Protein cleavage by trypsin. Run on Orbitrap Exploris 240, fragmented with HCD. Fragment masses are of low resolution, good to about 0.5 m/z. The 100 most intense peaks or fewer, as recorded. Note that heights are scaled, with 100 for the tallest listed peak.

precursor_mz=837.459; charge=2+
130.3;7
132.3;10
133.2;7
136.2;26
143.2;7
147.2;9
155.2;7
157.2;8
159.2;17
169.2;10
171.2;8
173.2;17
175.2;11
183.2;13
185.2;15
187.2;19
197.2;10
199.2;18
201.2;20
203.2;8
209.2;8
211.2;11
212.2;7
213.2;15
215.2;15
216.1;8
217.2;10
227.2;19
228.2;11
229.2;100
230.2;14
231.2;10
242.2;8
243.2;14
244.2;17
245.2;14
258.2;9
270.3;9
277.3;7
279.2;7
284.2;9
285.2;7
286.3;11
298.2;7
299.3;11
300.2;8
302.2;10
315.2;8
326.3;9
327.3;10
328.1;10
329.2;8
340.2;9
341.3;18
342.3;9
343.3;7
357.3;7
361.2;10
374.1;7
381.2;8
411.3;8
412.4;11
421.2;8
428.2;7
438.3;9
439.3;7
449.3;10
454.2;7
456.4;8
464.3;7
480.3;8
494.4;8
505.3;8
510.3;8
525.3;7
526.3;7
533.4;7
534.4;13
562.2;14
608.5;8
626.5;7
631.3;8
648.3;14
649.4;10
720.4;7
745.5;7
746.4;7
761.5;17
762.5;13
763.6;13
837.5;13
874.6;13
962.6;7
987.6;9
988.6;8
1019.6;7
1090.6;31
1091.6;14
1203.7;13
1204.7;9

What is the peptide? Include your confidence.
LPDHVSLAEGALLEPL
Est. probability: 0.99
Next best: none close

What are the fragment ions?
132.3,y1
183.2,a2
211.2,b2
229.2,y2
298.2,a3
326.3,b3
340.2,y3-18
534.4,a5
562.2,b5
631.3,b6-18
962.6,b9
1019.6,b10
1090.6,b11
1091.6,b11+i
1203.7,b12
1204.7,b12+i

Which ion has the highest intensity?
The signal at m/z 229.2 corresponds to y2, namely the last 2 residues (PL), charge 1+.

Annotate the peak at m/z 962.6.
The peak at m/z 962.6 belongs to b9, i.e. the first 9 residues (LPDHVSLAE), charge 1+.

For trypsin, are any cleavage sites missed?
No.